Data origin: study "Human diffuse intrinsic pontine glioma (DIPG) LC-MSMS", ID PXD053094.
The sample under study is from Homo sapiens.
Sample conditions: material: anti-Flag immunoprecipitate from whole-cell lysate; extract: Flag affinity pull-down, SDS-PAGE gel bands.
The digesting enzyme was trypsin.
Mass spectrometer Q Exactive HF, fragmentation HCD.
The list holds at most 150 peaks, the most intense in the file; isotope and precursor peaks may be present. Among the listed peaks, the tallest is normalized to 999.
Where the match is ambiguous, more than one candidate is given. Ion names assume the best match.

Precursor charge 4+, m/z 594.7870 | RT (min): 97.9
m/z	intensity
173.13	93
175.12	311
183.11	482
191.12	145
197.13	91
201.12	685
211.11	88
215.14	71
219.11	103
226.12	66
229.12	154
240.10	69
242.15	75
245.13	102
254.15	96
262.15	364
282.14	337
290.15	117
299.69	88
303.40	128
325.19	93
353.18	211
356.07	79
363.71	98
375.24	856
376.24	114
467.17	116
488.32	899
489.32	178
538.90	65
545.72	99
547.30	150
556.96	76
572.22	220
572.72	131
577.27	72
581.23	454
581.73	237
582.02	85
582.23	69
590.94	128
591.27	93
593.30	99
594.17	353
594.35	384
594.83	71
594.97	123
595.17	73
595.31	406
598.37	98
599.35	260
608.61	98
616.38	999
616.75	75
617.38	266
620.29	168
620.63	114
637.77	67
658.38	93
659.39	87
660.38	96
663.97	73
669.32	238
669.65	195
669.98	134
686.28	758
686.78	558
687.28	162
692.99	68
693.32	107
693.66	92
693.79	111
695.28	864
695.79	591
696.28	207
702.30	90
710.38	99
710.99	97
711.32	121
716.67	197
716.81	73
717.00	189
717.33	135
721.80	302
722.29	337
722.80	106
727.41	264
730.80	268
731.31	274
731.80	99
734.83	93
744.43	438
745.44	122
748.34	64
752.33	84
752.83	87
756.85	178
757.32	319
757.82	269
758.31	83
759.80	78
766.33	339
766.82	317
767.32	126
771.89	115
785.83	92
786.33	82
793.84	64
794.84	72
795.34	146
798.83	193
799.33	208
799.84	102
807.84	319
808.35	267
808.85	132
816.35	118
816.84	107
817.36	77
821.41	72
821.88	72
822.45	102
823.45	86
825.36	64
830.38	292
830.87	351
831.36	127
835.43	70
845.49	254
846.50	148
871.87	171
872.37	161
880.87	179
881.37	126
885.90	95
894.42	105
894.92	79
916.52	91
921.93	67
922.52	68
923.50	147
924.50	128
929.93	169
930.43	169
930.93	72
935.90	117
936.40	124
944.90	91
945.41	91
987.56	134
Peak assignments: 175.12 is y1, 262.15 is y2, 375.24 is y3, 488.32 is y4, 616.38 is y5, 744.43 is y6, 845.49 is y7, 916.52 is y8, 987.56 is y9, 756.85 is y14(2+), 830.38 is y15(2+), 894.42 is y16(2+), 929.93 is y17(2+), 229.12 is b2, 245.13 is y2-NH3, 598.37 is y5-H2O, 599.35 is y5-NH3, 299.69 is y5-H2O(2+), 727.41 is y6-NH3, 363.71 is y6-H2O(2+), 748.34 is y14-NH3(2+), 821.88 is y15-NH3(2+), 885.90 is y16-NH3(2+), 211.11 is b2-H2O, 282.14 is b3-H2O, 353.18 is b4-H2O, 201.12 is a2, 242.15 is int VAA, 290.15 is int AAF, 376.24 is y3 M+1, 489.32 is y4 M+1, 617.38 is y5 M+1, 745.44 is y6 M+1, 846.50 is y7 M+1, 894.92 is y16(2+) M+1, 930.43 is y17(2+) M+1, 930.93 is y17(2+) M+2
Ranked matches: {"EVAAFAQFGSDLDAATQQLLSR plus a potassium ion in place of a proton (+37.956 Da), site not determined": "90%"}
Protein's organism: Homo sapiens
Measured neutral mass: 2375.119 Da